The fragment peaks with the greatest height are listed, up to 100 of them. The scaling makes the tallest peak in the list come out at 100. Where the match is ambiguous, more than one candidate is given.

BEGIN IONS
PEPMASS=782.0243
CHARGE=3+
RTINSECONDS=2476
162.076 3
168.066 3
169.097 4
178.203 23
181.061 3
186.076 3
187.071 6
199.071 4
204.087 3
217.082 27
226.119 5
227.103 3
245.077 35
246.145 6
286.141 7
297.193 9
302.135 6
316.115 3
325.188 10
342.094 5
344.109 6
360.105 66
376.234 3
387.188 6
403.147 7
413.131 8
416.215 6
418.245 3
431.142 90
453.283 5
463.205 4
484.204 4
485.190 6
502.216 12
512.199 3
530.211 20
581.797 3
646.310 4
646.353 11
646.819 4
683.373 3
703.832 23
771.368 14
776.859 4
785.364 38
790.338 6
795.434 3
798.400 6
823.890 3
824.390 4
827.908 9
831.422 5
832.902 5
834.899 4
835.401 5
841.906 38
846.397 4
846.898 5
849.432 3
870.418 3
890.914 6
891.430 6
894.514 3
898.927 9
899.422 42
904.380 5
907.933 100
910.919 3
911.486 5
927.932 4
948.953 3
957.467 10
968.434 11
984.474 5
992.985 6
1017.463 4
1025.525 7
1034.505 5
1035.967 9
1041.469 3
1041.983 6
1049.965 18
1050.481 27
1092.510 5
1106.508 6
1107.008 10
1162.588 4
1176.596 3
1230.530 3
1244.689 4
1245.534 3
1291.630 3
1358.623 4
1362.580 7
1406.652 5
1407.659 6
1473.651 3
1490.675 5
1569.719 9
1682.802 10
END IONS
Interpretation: DEDAVPAGVKTEDINHEDYLN 99%
PTMs: none; Elemental formula: C99H150N26O40; Calculated monoisotopic mass: 2343.0503 Da; Mass error: +0.3 ppm; Explained intensity: 59%; Bonds covered: 15 of 20; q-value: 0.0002; From protein: Plastocyanin, chloroplastic (PETE, Q9SXW9)
Matched peaks: 907.933 y16++, 431.142 b4, 360.105 b3, 899.422 y16-NH3++, 245.077 b2, 217.082 a2, 530.211 b5, 1049.965 b19++, 502.216 a5, 968.434 b18++, 325.188 internal VPAG, 957.467 y17++, 1107.008 b20++ M+1, 898.927 y16-H2O++, 413.131 b4-H2O, 403.147 a4, 286.141 internal DAV, 1362.580 y11, 992.985 y18++, 1106.508 b20++, 790.338 y6, 187.071 internal DA, 246.145 y2, 1041.983 y19-NH3++, 342.094 b3-H2O, 226.119 internal PAG, 984.474 y18-NH3++, 1490.675 y12, 904.380 y7, 453.283 internal PAGVK, 846.898 b16++ M+1, 824.390 y14++ M+1, 846.397 b16++, 1017.463 y8, 169.097 internal PA, 512.199 b5-H2O, 823.890 y14++, 948.953 y17-NH3++, 910.919 b17++, 316.115 internal EDA, 1473.651 y12-NH3

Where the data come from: Species: Physcomitrium patens. Sample conditions: material: gametophore; extract: endogenous peptides. The analysis was done without digesting the sample with a protease. Spectra were acquired by HCD fragmentation; the instrument was Q Exactive HF.